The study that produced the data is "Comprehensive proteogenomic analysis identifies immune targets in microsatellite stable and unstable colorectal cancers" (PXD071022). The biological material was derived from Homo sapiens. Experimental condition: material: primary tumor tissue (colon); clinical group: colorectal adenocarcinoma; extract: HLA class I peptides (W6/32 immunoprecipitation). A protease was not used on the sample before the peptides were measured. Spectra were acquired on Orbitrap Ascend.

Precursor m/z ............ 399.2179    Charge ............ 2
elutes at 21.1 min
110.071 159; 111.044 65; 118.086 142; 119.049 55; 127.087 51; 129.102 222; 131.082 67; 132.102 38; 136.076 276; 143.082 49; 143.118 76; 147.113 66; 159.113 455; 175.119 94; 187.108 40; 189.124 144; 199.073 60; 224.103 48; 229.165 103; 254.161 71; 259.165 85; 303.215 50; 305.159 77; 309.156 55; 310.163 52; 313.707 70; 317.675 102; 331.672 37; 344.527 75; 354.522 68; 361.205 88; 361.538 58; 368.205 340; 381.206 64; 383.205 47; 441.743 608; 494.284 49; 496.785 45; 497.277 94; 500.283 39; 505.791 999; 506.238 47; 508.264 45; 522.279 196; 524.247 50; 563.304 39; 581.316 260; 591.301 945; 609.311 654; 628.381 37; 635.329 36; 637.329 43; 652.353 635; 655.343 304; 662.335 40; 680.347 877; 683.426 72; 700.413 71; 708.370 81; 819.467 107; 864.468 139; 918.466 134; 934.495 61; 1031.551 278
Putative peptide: RGPGPGSAV
Chance of being right: 98%
Modifications: none
Calculated monoisotopic mass: 796.4192 Da
Explained intensity: 42%
Protein's organism: Homo sapiens
Order taken from the database: R1-G4, P5-G6
Assigned peaks:
mz,ion
591.30,b7-H2O
680.35,b8
609.31,b7
652.35,a8
368.21,b4
581.32,a7
522.28,b6
189.12,y2
118.09,y1
305.16,b7++
309.16,int. GPGP
494.28,a6
662.34,b8-H2O
331.67,b8-H2O++